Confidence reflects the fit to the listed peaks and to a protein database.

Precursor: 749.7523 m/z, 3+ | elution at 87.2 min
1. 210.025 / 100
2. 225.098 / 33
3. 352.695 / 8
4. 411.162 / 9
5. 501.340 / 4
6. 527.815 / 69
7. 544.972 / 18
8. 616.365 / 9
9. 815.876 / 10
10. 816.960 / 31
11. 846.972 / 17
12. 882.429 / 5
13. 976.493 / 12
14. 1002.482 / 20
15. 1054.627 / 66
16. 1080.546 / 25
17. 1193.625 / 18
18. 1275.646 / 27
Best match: VAQGAKPGEGGQLPGGKVN[Deamidated]GLIAK (0.60)
Peaks accounted for:
501.340	y5
527.815	y11++
616.365	y6
846.972	y18++
1054.627	y11
1080.546	b12
1193.625	b13

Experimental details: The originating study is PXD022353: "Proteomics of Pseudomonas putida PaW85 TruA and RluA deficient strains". The sample was obtained from Pseudomonas putida KT2440. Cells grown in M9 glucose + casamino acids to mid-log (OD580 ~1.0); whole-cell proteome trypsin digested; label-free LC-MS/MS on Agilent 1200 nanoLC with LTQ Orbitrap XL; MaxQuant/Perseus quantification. Sample conditions: strain: PaW85 (KT2440 isogenic); material: whole cells; genotype: truA deletion; medium: M9 glucose + casamino acids; time: mid-log phase. The enzyme used for digestion was trypsin. Data acquired on LTQ Orbitrap XL.